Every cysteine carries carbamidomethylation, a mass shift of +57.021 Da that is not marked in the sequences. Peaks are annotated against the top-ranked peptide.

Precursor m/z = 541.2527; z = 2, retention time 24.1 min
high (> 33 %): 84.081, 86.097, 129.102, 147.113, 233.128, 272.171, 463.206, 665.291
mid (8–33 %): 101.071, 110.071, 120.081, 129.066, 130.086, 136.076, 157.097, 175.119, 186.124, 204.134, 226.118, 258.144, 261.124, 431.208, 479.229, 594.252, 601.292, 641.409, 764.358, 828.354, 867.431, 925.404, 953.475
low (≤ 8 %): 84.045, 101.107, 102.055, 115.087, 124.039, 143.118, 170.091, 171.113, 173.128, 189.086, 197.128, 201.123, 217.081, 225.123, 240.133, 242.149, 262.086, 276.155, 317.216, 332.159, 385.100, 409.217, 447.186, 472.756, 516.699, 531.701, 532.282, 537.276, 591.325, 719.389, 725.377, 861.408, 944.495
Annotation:
  147.113 y1 +K
  479.229 y4 +AM[Oxidation]N
  594.252 y5 +D
  665.291 y6 +A
  828.354 y7 +Y
  925.404 y8 +P
  463.206 y8++
  157.097 b2 +GV
  130.086 y1-NH3
  601.292 y6-CH4SO
  764.358 y7-CH4SO
  861.408 y8-CH4SO
  431.208 y8-CH4SO++
  129.102 a2
  332.159 internal PYA
  447.186 internal PYAD
  84.081 immonium K-NH3
  101.107 immonium K
  136.076 immonium Y
Peptide call: GVPYADAM[Oxidation]NK
ID confidence: 0.99
Could also be: -
Elemental formula: C46H72N12O16S
Monoisotopic mass: 1080.4910 Da
Bonds covered: 6 of 9
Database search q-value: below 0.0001

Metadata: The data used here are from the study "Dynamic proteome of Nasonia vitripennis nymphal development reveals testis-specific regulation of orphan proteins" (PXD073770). Sample organism: Nasonia vitripennis. Digest: trypsin. Note that the instrument was Q Exactive HF.